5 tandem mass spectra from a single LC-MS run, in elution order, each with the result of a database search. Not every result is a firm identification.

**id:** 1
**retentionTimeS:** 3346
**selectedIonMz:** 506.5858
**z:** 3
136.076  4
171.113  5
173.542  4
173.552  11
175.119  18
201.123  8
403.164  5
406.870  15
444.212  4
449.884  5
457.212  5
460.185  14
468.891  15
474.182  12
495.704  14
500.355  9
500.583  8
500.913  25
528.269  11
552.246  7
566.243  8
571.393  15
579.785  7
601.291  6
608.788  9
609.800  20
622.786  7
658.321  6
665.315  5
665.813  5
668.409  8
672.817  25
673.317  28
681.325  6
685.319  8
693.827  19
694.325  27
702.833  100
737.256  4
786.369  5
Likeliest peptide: no peptide assigned
Neutral mass: 1516.736 Da

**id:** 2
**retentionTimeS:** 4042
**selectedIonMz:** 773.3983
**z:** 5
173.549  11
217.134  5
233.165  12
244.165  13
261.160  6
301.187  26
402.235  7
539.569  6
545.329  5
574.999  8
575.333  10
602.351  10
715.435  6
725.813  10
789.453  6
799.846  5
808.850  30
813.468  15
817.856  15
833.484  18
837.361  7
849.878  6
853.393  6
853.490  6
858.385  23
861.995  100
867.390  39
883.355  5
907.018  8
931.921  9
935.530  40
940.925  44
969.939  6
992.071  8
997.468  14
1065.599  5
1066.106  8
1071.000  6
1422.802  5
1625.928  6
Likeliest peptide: EC[Carbamidomethyl]HKC[Carbamidomethyl]PAPNLEGGPSVFIFPPNIKDVLMISLTPK[Carbamidomethyl] (long shot, 20%) or EC[Carbamidomethyl]HKC[Carbamidomethyl]PAPNLEGGPSVFIFPPNIK[Carbamidomethyl]DVLMISLTPK (long shot, 10%) or something else (likely, 70%)
Neutral mass: 3861.955 Da
Annotation under the best match: 233.165 (int FI-CO), 261.160 (int FI), 301.187 (y2), 402.235 (y3), 574.999 (y15(3+)), 575.333 (y15(3+) iso1), 602.351 (y5), 715.435 (y6), 725.813 (b13(2+)), 808.850 (b15-H2O(2+)), 813.468 (y14(2+)), 817.856 (b15(2+)), 858.385 (b16-H2O(2+)), 861.995 (y15(2+)), 867.390 (b16(2+)), 883.355 (b7), 931.921 (b17-H2O(2+)), 935.530 (y16(2+)), 940.925 (b17(2+)), 992.071 (y17(2+)), 997.468 (b18(2+)), 1065.599 (y18(2+)), 1066.106 (y18(2+) iso1), 1071.000 (b19(2+)), 1625.928 (y14)

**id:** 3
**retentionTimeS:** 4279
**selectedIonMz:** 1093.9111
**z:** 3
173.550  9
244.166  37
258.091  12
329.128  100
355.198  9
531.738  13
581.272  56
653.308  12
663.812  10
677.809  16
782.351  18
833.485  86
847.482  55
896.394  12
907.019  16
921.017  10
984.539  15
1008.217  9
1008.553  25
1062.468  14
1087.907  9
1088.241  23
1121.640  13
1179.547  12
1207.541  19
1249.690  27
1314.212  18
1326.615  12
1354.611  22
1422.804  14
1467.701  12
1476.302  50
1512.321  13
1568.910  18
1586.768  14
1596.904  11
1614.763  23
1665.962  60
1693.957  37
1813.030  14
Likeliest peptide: C[Carbamidomethyl]PAPNLEGGPS[Formyl]VFIFPPNIKDVLMISLTPK (long shot, 20%) or C[Carbamidomethyl]PAPNLEGGPSVFIFPPNIKDVLMISLT[Formyl]PK (long shot, 5%) or something else (likely, 75%)
Neutral mass: 3278.711 Da
Annotation under the best match: 244.166 (y2), 258.091 (b2), 329.128 (b3), 653.308 (b6), 782.351 (b7), 833.485 (y15(2+)), 896.394 (b9), 907.019 (y16(2+)), 984.539 (y27(3+)), 1008.217 (y28(3+)), 1008.553 (y28(3+) iso1), 1087.907 (precursor-H2O(3+)), 1088.241 (precursor-NH3(3+)), 1179.547 (a12), 1207.541 (b12), 1249.690 (y23(2+)), 1314.212 (y24(2+)), 1326.615 (a13), 1354.611 (b13), 1467.701 (b14), 1476.302 (y27(2+)), 1568.910 (y14), 1586.768 (a15), 1614.763 (b15), 1665.962 (y15), 1813.030 (y16)

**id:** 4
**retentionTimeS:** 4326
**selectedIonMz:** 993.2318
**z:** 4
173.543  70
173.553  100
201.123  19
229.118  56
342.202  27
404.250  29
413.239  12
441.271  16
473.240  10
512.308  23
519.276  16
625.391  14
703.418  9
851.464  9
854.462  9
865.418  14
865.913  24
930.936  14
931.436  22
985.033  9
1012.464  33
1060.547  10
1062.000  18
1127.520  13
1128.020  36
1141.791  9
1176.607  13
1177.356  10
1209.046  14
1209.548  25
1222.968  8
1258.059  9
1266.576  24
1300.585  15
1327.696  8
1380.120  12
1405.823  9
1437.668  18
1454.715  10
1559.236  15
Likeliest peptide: VEIVAINDPFIDLNYMVYMFQYDSTHGKFN[Deamidated]GTVK (near certain, 98%)
Matched intensity: 57% | Neutral mass: 3968.898 Da
Annotation: 201.123 (a2), 229.118 (b2), 342.202 (b3), 404.250 (y4), 413.239 (int EIVA), 441.271 (b4), 473.240 (int DPFI), 512.308 (b5), 519.276 (y5), 625.391 (b6), 851.464 (y8), 854.462 (b8), 865.418 (y15(2+)), 865.913 (y15(2+) iso1), 930.936 (y16(2+)), 931.436 (y16(2+) iso1), 1012.464 (y17(2+)), 1062.000 (y18(2+)), 1127.520 (y19(2+)), 1176.607 (y11), 1209.046 (y20(2+)), 1209.548 (y20(2+) iso1), 1380.120 (y23(2+)), 1437.668 (y13-NH3)

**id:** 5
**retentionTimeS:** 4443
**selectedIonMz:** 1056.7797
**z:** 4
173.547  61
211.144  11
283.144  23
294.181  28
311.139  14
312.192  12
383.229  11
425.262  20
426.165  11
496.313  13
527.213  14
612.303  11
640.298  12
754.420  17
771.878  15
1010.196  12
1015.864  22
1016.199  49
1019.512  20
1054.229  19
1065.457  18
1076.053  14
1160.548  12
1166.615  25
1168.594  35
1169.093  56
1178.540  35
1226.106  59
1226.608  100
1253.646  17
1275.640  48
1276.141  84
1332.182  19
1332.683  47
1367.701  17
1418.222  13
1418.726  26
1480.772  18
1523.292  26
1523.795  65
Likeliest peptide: YFTDLFDYLPLTALVDGQIFC[Carbamidomethyl]LHGGLSPSIDTLDHIR as its M+1 isotope (toss-up, 60%) or something else (toss-up, 40%)
Neutral mass: 4223.090 Da (M+1 peak)
Annotation: 211.144 (int LP), 283.144 (a2), 294.181 (int PLT-H2O), 311.139 (b2), 312.192 (int PLT), 383.229 (int PLTA), 425.262 (y3), 426.165 (int FDY), 496.313 (int PLTAL), 527.213 (b4), 612.303 (a5), 640.298 (b5), 754.420 (y6), 1015.864 (y28(3+)), 1016.199 (y28(3+) iso1), 1019.512 (y18(2+)), 1065.457 (b8), 1076.053 (y19(2+)), 1166.615 (y10), 1168.594 (y21(2+)), 1169.093 (y21(2+) iso1), 1178.540 (b9), 1226.106 (y22(2+)), 1226.608 (y22(2+) iso1), 1253.646 (y11), 1275.640 (y23(2+)), 1276.141 (y23(2+) iso1), 1332.182 (y24(2+)), 1332.683 (y24(2+) iso1), 1367.701 (y25(2+)), 1418.222 (y26(2+)), 1418.726 (y26(2+) iso1), 1480.772 (y14), 1523.292 (y28(2+)), 1523.795 (y28(2+) iso1)

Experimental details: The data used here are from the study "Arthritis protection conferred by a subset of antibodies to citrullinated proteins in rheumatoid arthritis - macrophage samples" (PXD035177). Derived from Mus musculus. The sample: material: macrophage protein extract; treatment: LPS stimulation overnight; dose: 500 ng/ml LPS; extract: immunoprecipitation with biotinylated monoclonal antibody. The digest was prepared with trypsin. Setup: Orbitrap Fusion Lumos, HCD.